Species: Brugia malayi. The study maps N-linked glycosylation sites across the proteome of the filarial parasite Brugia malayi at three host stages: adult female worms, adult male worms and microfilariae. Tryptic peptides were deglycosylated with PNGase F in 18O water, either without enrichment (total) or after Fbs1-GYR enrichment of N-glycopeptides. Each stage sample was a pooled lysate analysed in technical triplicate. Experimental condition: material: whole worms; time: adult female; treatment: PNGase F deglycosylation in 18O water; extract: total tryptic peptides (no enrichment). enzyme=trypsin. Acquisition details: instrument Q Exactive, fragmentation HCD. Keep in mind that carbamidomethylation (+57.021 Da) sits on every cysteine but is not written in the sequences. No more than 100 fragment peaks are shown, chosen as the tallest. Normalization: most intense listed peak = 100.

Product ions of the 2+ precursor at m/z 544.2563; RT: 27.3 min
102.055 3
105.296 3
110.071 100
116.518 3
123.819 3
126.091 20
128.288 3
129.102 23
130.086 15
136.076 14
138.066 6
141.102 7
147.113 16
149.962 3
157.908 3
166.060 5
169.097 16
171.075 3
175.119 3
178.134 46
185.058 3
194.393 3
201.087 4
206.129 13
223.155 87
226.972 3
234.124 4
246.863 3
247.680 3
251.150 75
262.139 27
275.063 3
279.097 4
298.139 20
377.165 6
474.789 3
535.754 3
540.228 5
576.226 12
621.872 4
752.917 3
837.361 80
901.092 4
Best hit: HLPAEYDDK, 99%
Modified residues: none; Molecular formula: C48H70N12O17; Bond coverage: 5 of 8; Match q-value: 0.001; Source protein: peroxidase (bma-mlt-7, A0A0H5SIB9); Position in protein: 199-207; Measured neutral mass: 1086.498 Da
Annotated peaks: 102.055 is immonium E; 110.071 is immonium H; 129.102 is y1-H2O; 130.086 is y1-NH3; 136.076 is immonium Y; 141.102 is internal-PA-CO; 147.113 is y1; 169.097 is internal-PA; 201.087 is internal-AE; 223.155 is a2; 251.150 is b2; 262.139 is y2; 279.097 is internal-YD; 298.139 is internal-PAE; 377.165 is y3; 540.228 is y4; 576.226 is internal-PAEYD; 837.361 is y7